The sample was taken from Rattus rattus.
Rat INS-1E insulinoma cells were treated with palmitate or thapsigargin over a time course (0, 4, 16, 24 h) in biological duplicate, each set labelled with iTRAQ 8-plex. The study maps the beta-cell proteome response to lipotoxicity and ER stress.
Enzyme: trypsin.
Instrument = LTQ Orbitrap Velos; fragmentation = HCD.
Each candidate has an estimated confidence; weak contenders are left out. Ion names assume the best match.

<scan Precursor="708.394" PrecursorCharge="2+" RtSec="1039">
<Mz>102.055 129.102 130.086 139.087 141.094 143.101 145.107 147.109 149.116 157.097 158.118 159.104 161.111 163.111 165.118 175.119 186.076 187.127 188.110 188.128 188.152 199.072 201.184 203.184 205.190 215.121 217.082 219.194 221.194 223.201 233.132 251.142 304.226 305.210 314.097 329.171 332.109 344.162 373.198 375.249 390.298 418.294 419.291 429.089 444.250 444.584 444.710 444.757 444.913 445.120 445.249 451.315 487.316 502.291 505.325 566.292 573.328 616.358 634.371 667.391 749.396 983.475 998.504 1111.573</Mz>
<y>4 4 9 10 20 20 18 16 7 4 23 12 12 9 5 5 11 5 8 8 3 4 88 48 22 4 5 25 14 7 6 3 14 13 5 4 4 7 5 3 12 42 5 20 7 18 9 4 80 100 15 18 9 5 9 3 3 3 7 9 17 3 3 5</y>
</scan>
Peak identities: 102.06 -> immonium E, 305.21 -> cleaved tag, 390.30 -> a1, 418.29 -> b1, 419.29 -> b1 M+1, 451.32 -> y1, 487.32 -> b2-H2O, 505.33 -> b2, 616.36 -> b3-H2O, 634.37 -> b3, 667.39 -> y3, 749.40 -> b4, 998.50 -> y6
ID: (+304.21)-LSEDSEK(+304.21) - probable
Calculated mass: 1414.7765 Da | Backbone bonds with an ion: 5 of 6 | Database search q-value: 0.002 | Neutral mass: 1414.773 Da